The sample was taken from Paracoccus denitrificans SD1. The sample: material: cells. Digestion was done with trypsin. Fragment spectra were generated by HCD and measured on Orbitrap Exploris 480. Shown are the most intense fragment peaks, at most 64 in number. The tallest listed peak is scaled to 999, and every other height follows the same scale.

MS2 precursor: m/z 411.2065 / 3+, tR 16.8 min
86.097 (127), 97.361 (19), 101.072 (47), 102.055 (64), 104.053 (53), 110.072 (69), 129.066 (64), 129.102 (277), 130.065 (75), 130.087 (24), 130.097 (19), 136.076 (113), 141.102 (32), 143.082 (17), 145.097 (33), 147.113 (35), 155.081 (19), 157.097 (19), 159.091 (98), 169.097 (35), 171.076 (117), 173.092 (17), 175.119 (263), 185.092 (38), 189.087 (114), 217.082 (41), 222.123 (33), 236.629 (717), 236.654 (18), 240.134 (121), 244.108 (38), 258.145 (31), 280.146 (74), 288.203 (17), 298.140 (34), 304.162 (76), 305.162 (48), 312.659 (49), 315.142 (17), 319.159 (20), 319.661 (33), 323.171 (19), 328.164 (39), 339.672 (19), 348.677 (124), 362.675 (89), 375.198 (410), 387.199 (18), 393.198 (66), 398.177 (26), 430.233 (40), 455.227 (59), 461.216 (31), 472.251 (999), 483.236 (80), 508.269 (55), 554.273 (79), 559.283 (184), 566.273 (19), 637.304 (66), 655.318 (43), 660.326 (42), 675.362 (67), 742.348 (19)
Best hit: EKWGATSPAER [confident, 99%]
Modified residues: none; Elemental formula: C53H82N16O18; Mass error: -1.3 ppm; Matched intensity: 70%; Cleavages seen: 7 of 10; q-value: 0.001; From protein: Aldehyde dehydrogenase (adh, A1B4L2); Species: Paracoccus denitrificans
Interpreted peaks: 175.119 = y1, 304.162 = y2, 375.198 = y3, 472.251 = y4, 236.629 = y4^2+, 559.283 = y5, 280.146 = y5^2+, 660.326 = y6, 258.145 = b2, 455.227 = y4-NH3, 240.134 = b2-H2O, 483.236 = b4-H2O, 554.273 = b5-H2O, 655.318 = b6-H2O, 328.164 = b6-H2O^2+, 742.348 = b7-H2O, 102.055 = a1, 101.072 = int(GA-CO), 129.066 = int(GA), 141.102 = int(PA-CO), 145.097 = int(AT-CO), 155.081 = int(AT-H2O), 157.097 = int(SP-CO), 169.097 = int(PA), 171.076 = int(TS-H2O), 173.092 = int(AT), 185.092 = int(SP), 189.087 = int(TS), 244.108 = int(WG), 298.140 = int(PAE), 315.142 = int(WGA), 159.091 = imm W